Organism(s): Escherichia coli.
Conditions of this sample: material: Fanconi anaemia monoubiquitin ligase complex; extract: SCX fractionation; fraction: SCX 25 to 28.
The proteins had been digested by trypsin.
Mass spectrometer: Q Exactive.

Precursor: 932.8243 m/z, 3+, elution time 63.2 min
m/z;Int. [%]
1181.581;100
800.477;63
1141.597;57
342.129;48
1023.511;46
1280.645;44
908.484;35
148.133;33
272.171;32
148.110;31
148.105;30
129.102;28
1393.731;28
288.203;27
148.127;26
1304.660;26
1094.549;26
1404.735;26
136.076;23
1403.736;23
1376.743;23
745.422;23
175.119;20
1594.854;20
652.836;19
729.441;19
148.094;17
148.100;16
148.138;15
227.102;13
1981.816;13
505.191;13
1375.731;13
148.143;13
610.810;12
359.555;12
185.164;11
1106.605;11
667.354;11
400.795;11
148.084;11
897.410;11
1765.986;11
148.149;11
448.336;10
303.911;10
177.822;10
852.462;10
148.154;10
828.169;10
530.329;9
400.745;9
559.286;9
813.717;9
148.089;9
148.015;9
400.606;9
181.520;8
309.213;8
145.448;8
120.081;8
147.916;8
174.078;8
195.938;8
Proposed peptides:
1) IRQAFIAPEDYVIVSADYSQIELR (99%)
Theoretical neutral mass: 2795.4494 Da; Bonds covered: 14 of 23; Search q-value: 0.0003; Source protein: DNA polymerase I (polA, P00582); Organism: Escherichia coli
Peak labels:
immonium F: 120.081
immonium Y: 136.076
y1: 175.119
int PE: 227.102
y2: 288.203
int PED: 342.129
b7++: 400.745
int PEDY: 505.191
y4: 530.329
b11++: 652.836
b6: 729.441
y6: 745.422
b7: 800.477
y7: 908.484
y8: 1023.511
y9: 1094.549
b10: 1141.597
y10: 1181.581
y11: 1280.645
b11: 1304.660
y12-H2O: 1375.731
y12: 1393.731
b12: 1403.736
b12 isotope: 1404.735